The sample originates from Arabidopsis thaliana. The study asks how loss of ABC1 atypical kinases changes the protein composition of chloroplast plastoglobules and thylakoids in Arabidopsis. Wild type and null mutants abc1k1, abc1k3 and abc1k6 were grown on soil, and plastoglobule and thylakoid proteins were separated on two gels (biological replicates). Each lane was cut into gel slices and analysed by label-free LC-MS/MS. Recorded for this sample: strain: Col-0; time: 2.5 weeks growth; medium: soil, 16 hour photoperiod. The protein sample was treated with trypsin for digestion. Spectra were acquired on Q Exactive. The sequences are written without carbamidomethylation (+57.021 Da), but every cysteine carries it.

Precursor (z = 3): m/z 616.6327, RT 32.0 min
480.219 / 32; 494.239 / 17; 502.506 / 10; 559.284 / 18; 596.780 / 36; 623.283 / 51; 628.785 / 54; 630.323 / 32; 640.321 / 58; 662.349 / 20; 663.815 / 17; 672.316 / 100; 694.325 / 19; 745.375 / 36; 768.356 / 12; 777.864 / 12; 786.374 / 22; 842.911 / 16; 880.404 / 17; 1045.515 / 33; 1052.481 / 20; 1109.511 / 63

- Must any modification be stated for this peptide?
  Reportable modification: yes; oxidation on M15.

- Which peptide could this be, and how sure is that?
  YIEVPHGATWAEATM(ox)R
Chance of being right: 0.99

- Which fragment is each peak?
  y(4) = 494.239; y(5)-CH4SO = 559.284; y(5) = 623.283; y(6)-CH4SO = 630.323; y(12)-NH3 2+ = 663.815; y(12) 2+ = 672.316; y(6) = 694.325; y(14)-NH3 2+ = 777.864; y(14) 2+ = 786.374; y(15) 2+ = 842.911; y(7) = 880.404; y(10)-CH4SO = 1045.515; y(9) = 1052.481; y(10) = 1109.511

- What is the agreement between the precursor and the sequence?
  The calculated m/z comes out at 616.6297, for an error of +4.9 ppm.